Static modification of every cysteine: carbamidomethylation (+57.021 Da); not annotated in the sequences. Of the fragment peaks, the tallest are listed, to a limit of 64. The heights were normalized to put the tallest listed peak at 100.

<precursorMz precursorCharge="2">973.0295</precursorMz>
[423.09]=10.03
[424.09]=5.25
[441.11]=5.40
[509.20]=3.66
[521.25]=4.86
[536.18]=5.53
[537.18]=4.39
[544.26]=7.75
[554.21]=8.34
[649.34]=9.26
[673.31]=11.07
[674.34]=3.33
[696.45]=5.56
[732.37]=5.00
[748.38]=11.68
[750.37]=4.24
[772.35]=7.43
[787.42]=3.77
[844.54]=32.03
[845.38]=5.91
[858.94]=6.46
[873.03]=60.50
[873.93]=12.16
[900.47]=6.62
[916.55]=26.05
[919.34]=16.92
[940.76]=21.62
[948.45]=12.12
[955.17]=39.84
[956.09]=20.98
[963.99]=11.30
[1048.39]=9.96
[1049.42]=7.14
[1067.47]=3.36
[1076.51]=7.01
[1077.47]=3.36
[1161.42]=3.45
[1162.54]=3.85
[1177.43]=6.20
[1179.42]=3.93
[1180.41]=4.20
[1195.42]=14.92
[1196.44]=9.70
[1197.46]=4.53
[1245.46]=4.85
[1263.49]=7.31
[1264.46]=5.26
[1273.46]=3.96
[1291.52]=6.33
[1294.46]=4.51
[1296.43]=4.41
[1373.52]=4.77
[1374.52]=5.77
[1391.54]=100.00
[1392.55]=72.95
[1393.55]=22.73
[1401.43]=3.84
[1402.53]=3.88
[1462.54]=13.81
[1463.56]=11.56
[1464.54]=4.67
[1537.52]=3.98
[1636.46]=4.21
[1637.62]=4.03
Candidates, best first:
1. ISGPQAPVFEFVEQLRK (99%)
Formula: C90H141N23O25 | Bond coverage: 12 of 16 | Source protein: Fatty acid synthase (FASN, P49327) | Protein positions: 651-667 | Neutral mass: 1944.044 Da | Specificity: one end was not made by the enzyme | Order not shown by the fragments: P4-Q5, Q14-K17
Fragment ions: 536.18 -> b6-H2O, 544.26 -> y4, 554.21 -> b6, 673.31 -> y5, 674.34 -> y5 M+1, 696.45 -> y11 2+, 750.37 -> b8, 772.35 -> y6, 844.54 -> y14 2+, 873.03 -> y15 2+, 916.55 -> y16 2+, 919.34 -> y7, 963.99 -> prec-H2O 2+, 1048.39 -> y8, 1049.42 -> y8 M+1, 1177.43 -> y9-H2O, 1195.42 -> y9, 1196.44 -> y9 M+1, 1294.46 -> y10, 1374.52 -> y11-NH3, 1391.54 -> y11, 1392.55 -> y11 M+1, 1401.43 -> b13, 1402.53 -> b13 M+1, 1462.54 -> y12, 1463.56 -> y12 M+1

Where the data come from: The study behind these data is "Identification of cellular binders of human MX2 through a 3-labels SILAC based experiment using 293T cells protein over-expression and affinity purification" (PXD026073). Species of origin: Homo sapiens. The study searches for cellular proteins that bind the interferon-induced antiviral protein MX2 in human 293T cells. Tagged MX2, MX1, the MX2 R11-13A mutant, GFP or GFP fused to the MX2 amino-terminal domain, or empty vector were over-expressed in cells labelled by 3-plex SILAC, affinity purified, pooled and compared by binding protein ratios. SILAC-labelled 293T cells transfected with tagged constructs; streptavidin affinity purification; pooled samples on SDS-PAGE, in-gel trypsin digestion; nanoLC C18 reversed phase, Orbitrap Velos Pro, data-dependent Top20 CID. Recorded for this sample: strain: 293T; material: cell lysate; extract: streptavidin affinity purification. Protein digestion was performed with trypsin. The mass spectrometer was LTQ Orbitrap Velos. Expect fragment mass errors of up to 0.5 m/z.